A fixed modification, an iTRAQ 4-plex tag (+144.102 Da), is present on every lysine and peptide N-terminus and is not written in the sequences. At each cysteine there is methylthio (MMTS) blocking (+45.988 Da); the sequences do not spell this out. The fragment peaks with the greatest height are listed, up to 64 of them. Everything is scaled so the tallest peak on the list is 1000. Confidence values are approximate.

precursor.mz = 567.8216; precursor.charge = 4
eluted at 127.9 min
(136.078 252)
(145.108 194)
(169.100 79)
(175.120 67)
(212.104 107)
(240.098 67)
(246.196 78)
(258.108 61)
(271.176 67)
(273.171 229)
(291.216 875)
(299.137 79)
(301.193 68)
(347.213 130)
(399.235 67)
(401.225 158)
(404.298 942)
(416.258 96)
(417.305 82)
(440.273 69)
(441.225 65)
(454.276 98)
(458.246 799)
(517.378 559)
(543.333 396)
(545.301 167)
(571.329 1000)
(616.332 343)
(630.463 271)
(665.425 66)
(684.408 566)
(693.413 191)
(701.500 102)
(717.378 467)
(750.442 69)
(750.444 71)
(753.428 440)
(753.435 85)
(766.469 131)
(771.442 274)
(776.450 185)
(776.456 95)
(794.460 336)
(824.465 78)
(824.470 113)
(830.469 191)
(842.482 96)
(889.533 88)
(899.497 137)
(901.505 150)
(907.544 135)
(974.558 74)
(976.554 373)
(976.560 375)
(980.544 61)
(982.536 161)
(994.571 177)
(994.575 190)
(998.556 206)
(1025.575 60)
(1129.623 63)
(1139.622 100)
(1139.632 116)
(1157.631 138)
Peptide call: KFETLSYLPALTAEQIR (99%)
Mods: only the fixed ones
Chemical formula: C99[13C]6H170N24[15N]2O29
Calculated mass: 2267.2769 Da
Precursor error: -8.6 ppm
Explained intensity: 34%
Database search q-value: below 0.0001
Source protein: Ribulose bisphosphate carboxylase small subunit (cbbS-1, B7JA25)
Location: 18-34
Protein's organism: Acidithiobacillus ferrooxidans
Precursor neutral mass: 2267.257 Da
Ion assignments: imm Y 136.078, cleaved tag 145.108, y1 175.120, y2-NH3 271.176, b3++ 347.213, y3-NH3 399.235, y3 416.258, b1 417.305, b5++ 454.276, y4 545.301, y5 616.332, a3 665.425, b3 693.413, y6 717.378, a4 766.469, b11++ 776.456, b4 794.460, y7 830.469, b5-H2O 889.533, y8 901.505, b5 907.544, b6-H2O 976.560, y9-H2O 980.544, b15-NH3++ 982.536, b6 994.575, y9 998.556, b7-H2O 1139.632, b7 1157.631

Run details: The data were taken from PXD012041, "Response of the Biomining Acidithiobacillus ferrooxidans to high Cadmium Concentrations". Sample from Acidithiobacillus ferrooxidans ATCC 53993. The proteins underwent trypsin digestion. Instrument used: TripleTOF 5600.